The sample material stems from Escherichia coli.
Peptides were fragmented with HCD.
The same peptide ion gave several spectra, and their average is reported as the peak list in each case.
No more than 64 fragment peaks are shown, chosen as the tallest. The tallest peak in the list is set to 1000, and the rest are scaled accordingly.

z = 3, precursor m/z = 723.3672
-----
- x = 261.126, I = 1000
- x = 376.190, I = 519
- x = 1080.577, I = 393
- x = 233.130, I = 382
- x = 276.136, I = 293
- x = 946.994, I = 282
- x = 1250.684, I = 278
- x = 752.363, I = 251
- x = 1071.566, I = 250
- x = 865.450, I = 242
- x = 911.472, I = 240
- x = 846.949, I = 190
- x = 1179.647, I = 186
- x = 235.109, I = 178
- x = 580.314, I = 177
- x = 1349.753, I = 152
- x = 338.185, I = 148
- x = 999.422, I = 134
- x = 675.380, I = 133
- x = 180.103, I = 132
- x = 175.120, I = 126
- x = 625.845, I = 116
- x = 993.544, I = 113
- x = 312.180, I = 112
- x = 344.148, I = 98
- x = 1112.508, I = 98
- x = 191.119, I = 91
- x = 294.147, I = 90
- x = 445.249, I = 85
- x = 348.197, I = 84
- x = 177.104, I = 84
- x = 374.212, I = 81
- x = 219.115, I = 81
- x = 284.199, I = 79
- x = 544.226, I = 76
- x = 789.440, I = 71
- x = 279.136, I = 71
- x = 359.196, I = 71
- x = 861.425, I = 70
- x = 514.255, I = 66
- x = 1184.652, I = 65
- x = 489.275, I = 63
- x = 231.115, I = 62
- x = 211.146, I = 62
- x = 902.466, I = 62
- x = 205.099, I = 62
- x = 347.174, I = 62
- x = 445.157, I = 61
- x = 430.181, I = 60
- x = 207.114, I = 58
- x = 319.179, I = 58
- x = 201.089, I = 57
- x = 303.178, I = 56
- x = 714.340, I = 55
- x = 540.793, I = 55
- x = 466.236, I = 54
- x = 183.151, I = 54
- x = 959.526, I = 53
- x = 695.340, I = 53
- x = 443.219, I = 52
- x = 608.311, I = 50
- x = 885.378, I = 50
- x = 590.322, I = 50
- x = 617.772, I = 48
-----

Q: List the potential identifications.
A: AGFAEDEVVAVSKLGDIEYR (near certain, 99%)

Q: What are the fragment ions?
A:
ion	m/z
y_1	175.120
internal GF-CO	177.104
internal FA-CO	191.119
internal AE	201.089
internal GF	205.099
internal FA	219.115
b_3	276.136
a_4	319.179
y_2	338.185
internal DEV	344.148
b_4	347.174
internal DEVV	443.219
internal AEDE	445.157
y_9^2	540.793
y_4	580.314
y_10^2	590.322
y_11^2	625.845
y_12^2	675.380
y_5	695.340
y_6	752.363
y_14^2	789.440
y_15^2	846.949
y_7	865.450
y_16-H2O^2	902.466
y_16^2	911.472
y_17^2	946.994
y_8	993.544
y_9	1080.577
y_10	1179.647
y_11	1250.684
y_12	1349.753

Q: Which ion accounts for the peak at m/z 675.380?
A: m/z 675.380 = y_12^2; the last 12 residues (VAVSKLGDIEYR), charge 2+.

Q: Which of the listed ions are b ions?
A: b3 and b4.

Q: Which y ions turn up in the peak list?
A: y1, y2, y4, y5, y6, y7, y8, y9, y10, y11, y12, y14, y15, y16 and y17.